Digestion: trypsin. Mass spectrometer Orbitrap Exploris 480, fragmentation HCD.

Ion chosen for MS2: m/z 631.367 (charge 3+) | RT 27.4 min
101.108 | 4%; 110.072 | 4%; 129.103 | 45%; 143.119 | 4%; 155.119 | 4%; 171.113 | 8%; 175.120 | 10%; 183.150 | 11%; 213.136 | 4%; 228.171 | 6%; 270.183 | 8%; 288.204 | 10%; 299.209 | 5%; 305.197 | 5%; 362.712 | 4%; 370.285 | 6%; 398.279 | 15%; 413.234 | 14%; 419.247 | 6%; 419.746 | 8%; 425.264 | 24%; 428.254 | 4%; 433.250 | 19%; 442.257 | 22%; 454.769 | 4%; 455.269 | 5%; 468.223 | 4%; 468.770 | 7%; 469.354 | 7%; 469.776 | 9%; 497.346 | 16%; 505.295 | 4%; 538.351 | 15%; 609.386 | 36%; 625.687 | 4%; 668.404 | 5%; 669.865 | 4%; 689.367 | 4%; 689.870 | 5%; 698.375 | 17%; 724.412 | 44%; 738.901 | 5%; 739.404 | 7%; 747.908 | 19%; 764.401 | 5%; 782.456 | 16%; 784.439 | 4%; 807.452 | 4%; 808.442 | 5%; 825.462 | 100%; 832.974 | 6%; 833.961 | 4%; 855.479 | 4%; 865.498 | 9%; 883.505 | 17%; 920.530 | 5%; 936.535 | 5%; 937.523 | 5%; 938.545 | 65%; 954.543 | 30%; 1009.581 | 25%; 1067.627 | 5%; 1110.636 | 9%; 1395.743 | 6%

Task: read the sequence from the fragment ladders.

The neutral mass of the precursor (m/z 631.367, 3+) is 1891.079 Da.

From the C-terminus, the y series, with water plus one proton (19.018) as its origin:
y1 175.120: +156.102 = R
y2 288.204: +113.084 = L/I
y3 425.264: +137.060 = H
y4 538.351: +113.087 = L/I
y5 609.386: +71.035 = A
y6 724.412: +115.026 = D
y7 825.462: +101.050 = T
y8 938.545: +113.083 = L/I
y9 1009.581: +71.036 = A
y10 1110.636: +101.055 = T
y(n) 1395.743: +285.107 = an unassigned stretch
Last y -> MH+ (whole peptide): 496.34 = an unassigned stretch

b-ion ladder, read starting at the N-terminus, from a single proton (1.007):
b2 228.171: +227.164 = possibly K + V (order not shown)
b3 299.209: +71.038 = A
b4 398.279: +99.070 = V
b5 497.346: +99.067 = V
b(n) 782.456: +285.110 = an unassigned stretch
b(n) 883.505: +101.049 = T
b(n) 954.543: +71.038 = A
b(n) 1067.627: +113.084 = L/I

So far the sequence reads <gap 227.164>AVV<gap 285.110>TALTDALHLR, with masses in place of the unread parts. Each L may be isoleucine.

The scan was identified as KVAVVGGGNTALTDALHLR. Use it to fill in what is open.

KV weighs 227.163, for the gap of 227.164.
GGGN weighs 285.107, for the gap of 285.110.
Its calculated mass is 1891.064 Da, and the precursor gives 1891.079.

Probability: 99%
Assigned peaks: 175.120 y_1, 288.204 y_2, 425.264 y_3, 213.136 y_3++, 538.351 y_4, 609.386 y_5, 305.197 y_5++, 724.412 y_6, 362.712 y_6++, 825.462 y_7, 413.234 y_7++, 938.545 y_8, 469.776 y_8++, 1009.581 y_9, 505.295 y_9++, 1110.636 y_10, 669.865 y_13++, 1395.743 y_14, 698.375 y_14++, 747.908 y_15++, 228.171 b_2, 299.209 b_3, 398.279 b_4, 497.346 b_5, 782.456 b_9, 883.505 b_10, 442.257 b_10++, 954.543 b_11, 1067.627 b_12, 807.452 y_7-H2O, 808.442 y_7-NH3, 920.530 y_8-H2O, 689.367 y_14-H2O++, 738.901 y_15-H2O++, 865.498 b_10-H2O, 433.250 b_10-H2O++, 936.535 b_11-H2O, 937.523 b_11-NH3, 468.770 b_11-H2O++, 101.108 a_1, 370.285 a_4, 469.354 a_5, 625.687 prec-NH3+++, 143.119 int. VA-CO, 171.113 int. VA, 270.183 int. VAV, 110.072 immonium H, 689.870 y_14-H2O++ isotope, 739.404 y_15-H2O++ isotope